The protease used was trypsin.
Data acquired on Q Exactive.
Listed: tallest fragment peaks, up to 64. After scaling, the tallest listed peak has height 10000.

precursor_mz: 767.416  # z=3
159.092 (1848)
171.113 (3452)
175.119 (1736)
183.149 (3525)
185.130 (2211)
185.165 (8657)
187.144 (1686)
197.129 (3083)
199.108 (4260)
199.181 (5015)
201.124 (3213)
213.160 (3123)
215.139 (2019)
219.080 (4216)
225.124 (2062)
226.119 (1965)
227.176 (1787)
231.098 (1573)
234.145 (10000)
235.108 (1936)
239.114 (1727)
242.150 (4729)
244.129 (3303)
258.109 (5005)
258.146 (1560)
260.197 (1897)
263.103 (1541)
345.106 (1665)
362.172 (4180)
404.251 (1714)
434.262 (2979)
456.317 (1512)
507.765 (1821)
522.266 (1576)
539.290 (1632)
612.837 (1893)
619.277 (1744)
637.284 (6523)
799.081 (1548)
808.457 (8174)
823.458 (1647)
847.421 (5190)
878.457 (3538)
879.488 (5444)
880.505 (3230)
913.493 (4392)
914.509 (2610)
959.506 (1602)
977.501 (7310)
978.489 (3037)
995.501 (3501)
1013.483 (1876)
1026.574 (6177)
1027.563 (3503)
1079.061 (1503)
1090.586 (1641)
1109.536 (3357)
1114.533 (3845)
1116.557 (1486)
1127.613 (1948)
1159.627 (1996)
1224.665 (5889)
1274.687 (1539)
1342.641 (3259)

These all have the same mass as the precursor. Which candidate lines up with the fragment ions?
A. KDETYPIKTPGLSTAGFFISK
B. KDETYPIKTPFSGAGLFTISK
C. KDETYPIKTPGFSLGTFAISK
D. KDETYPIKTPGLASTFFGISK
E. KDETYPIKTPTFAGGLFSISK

Option: E; peptide: KDETYPIKTPTFAGGLFSISK. b and y ions matched in the spectrum: 8 for A, 8 for B, 8 for C, 9 for D and 11 for E.

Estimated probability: 99%
What each peak is:
mz,ion
234.145,y2
808.457,y8
977.501,b18++
637.284,b5
1224.665,y12
879.488,y9
847.421,b7
362.172,internal TYP
244.129,b2
434.262,y4
226.119,b2-H2O
1127.613,y11
612.837,y12++
619.277,b5-H2O